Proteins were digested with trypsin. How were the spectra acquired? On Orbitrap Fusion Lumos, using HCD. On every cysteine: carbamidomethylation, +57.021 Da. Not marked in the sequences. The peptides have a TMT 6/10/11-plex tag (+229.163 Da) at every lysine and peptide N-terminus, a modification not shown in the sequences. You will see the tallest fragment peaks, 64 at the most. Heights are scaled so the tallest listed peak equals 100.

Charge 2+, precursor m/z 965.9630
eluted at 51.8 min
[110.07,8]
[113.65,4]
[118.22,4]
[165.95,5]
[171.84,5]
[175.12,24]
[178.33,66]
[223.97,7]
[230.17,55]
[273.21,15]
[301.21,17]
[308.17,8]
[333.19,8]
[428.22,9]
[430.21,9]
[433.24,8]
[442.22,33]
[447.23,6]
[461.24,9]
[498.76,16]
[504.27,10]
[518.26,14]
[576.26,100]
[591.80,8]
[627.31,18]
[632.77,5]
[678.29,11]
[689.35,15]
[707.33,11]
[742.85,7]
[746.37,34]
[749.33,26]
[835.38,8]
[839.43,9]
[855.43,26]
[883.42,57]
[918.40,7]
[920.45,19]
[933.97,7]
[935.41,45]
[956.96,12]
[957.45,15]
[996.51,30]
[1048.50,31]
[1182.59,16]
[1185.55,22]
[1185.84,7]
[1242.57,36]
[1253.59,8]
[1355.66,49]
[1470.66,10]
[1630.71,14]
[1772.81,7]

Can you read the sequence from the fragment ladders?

The uncharged mass of the precursor at m/z 965.9630 (2+) is 1929.911 Da.

y series (read from the C-terminus; start 19.018, water plus a proton):
y1 175.12: +156.10 = R
y3 333.19: +158.07 = perhaps A + S, or G + T (order unknown)
y4 447.23: +114.04 = N
y5 518.26: +71.03 = A
y6 678.29: +160.03 = C(+57.02)
y7 749.33: +71.04 = A
y8 935.41: +186.08 = W
y9 1048.50: +113.09 = L/I
y10 1185.55: +137.05 = H
y11 1242.57: +57.02 = G
y12 1355.66: +113.09 = L/I
y14 1630.71: +275.05 = perhaps C(+57.02) + D (order unknown)
The gap from the last y ion to the whole peptide (MH+) is 300.21, which corresponds to A with the terminal +229.16

b ladder from the N-terminus, baseline proton = 1.007:
b1 301.21: +300.20 = A with the terminal +229.16
b2 461.24: +160.03 = C(+57.02)
b3 576.26: +115.02 = D
b4 689.35: +113.09 = L/I
b5 746.37: +57.02 = G
b6 883.42: +137.05 = H
b7 996.51: +113.09 = L/I
b8 1182.59: +186.08 = W

What the steps support is ACDLGHLWACAN(158.07 Da)R; they leave the rest open. Read L as L or I.

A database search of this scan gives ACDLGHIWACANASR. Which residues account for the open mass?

AS accounts for the 158.07 gap (calc. 158.069).
Total: 1929.914 Da calculated, 1929.911 Da from the precursor.

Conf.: 0.99
Fragment assignments: 110.07: imm. H; 175.12: y1; 230.17: intact tag; 273.21: a1; 301.21: b1; 308.17: LGH internal; 333.19: y3; 433.24: a2; 447.23: y4; 461.24: b2; 498.76: b7(2+); 518.26: y5; 576.26: b3; 591.80: b8(2+); 627.31: b9(2+); 678.29: y6; 689.35: b4; 707.33: b10(2+); 742.85: b11(2+); 746.37: b5; 749.33: y7; 835.38: b13(2+); 855.43: a6; 883.42: b6; 918.40: y8-NH3; 935.41: y8; 956.96: precursor-H2O(2+); 957.45: precursor-NH3(2+); 996.51: b7; 1048.50: y9; 1182.59: b8; 1185.55: y10; 1242.57: y11; 1355.66: y12; 1630.71: y14